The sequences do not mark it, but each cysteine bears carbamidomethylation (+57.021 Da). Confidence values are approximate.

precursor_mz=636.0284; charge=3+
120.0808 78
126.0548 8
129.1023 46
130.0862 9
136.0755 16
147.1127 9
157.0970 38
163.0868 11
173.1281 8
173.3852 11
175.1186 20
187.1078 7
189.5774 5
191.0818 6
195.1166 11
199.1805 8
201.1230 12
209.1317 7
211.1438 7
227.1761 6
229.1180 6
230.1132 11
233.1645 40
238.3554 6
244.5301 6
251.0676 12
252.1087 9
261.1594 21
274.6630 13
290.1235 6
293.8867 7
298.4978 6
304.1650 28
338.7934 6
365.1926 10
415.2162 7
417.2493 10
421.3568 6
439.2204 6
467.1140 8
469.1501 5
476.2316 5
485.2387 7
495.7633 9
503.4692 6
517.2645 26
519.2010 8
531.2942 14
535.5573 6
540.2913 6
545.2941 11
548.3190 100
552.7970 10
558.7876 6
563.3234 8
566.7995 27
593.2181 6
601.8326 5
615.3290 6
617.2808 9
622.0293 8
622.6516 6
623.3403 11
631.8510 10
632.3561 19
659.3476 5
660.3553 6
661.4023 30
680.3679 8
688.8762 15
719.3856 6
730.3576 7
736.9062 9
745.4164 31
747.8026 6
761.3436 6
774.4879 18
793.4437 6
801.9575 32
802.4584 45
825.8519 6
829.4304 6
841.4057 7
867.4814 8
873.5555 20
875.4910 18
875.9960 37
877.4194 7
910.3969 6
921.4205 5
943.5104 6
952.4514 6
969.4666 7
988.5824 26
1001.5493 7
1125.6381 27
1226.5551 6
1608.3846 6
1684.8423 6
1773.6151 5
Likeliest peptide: [Carbamyl]-LFILNHHDVLIPYLR
Confidence in the match: uncertain, 45%
Lower-ranked matches: [Carbamyl]-LFILNHHDVIIPYLR (uncertain, 45%)
Measured neutral mass: 1905.063 Da
Peak labels for the leading candidate: immonium F 120.08 | a1 129.10 | immonium Y 136.08 | b1 157.10 | y1 175.12 | internal-IL-CO 199.18 | internal-IP 211.14 | internal-IL 227.18 | internal-FI-CO 233.16 | internal-NH 252.11 | internal-FI 261.16 | y4++ 274.66 | b2 304.17 | internal-LNH 365.19 | b3 417.25 | b8++ 517.26 | y4-NH3 531.29 | y4 548.32 | y9++ 563.32 | b9++ 566.80 | b10++ 623.34 | y10++ 631.85 | y5 661.40 | y11-NH3++ 680.37 | y11++ 688.88 | y12-NH3++ 736.91 | y12++ 745.42 | y6 774.49 | y13-NH3++ 793.44 | y13++ 801.96 | y13++ iso1 802.46 | y7 873.56 | y14++ 875.49 | y8 988.58 | y9 1125.64

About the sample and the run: Recorded for this sample: organism: human gut microbiota; material: fecal microbes (stool). The digest was prepared with trypsin. Measured on Orbitrap Fusion (HCD).